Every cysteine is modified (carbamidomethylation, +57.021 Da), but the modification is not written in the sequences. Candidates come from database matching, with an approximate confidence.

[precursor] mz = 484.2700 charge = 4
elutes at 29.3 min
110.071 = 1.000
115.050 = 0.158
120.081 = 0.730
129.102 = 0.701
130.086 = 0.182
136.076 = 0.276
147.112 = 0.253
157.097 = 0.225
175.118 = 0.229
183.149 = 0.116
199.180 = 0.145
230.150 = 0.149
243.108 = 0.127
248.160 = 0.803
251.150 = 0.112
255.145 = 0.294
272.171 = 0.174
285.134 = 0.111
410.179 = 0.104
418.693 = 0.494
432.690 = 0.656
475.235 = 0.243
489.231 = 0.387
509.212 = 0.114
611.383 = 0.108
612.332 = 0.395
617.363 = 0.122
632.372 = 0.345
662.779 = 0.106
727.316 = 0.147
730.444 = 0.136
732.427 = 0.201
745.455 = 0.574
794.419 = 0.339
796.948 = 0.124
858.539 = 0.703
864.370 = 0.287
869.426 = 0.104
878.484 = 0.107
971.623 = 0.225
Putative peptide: VGGQEHFAHLLILRDTK (prob. 99%)
Elemental formula: C87H140N26O24
Theoretical neutral mass: 1933.0534 Da
Error: -1.3 ppm
Share of listed intensity explained: 60%
Cleavages seen: 10 of 16
From protein: Alpha-1-acid glycoprotein 1 (ORM1, P02763)
Protein positions: 110-126
Organism: Homo sapiens
Peaks accounted for:
y1 147.11
y2 248.16
y5 632.37
y6 745.46
y7 858.54
y8 971.62
y12(2+) 732.43
y13(2+) 796.95
y16(3+) 612.33
b2 157.10
y1-NH3 130.09
y2-H2O 230.15
a2 129.10
internal GG 115.05
internal GGQ 243.11
internal HL 251.15
internal HF 285.13
imm H 110.07
imm F 120.08

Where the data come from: The sample analysed here came from Homo sapiens. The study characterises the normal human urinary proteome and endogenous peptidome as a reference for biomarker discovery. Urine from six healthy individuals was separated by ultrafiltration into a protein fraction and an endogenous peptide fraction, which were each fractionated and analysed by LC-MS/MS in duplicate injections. Experimental condition: material: urine; clinical group: healthy; extract: protein fraction (ultrafiltration retentate, digested); fraction: fraction 7-9; method: LC-MS/MS, Q Exactive. MS2 fragmentation method: HCD.